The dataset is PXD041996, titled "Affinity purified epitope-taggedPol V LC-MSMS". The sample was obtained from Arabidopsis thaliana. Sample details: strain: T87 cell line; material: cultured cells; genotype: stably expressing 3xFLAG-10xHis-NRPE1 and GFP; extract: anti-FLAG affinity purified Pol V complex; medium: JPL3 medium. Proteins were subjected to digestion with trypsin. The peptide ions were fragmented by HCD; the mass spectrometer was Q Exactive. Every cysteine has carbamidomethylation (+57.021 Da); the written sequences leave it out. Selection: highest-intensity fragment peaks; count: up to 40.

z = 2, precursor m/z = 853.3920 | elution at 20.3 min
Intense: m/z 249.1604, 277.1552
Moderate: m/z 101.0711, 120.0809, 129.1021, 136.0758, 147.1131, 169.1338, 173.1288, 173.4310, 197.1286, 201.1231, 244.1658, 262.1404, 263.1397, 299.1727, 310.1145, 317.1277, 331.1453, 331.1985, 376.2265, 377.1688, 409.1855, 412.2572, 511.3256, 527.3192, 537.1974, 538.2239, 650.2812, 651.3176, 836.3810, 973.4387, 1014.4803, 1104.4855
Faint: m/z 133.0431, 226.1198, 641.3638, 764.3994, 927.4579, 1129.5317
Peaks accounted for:
147.1131 → y1
262.1404 → y2
377.1688 → y3
537.1974 → y4
650.2812 → y5
836.3810 → y7
973.4387 → y8
1104.4855 → y9
317.1277 → b3
129.1021 → y1-H2O
101.0711 → immonium Q
133.0431 → immonium C(cam)
Peptide: MGQTALMHSVICDDK, 99%
Elemental formula: C69H116N20O24S3; Monoisotopic mass: 1704.7633 Da; Matched intensity: 24%; Backbone bonds with an ion: 9 of 14; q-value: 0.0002; Taxon: Arabidopsis thaliana; Neutral mass: 1704.769 Da; Residues the ladder does not order: M1-Q3, T4-L6, S9-V10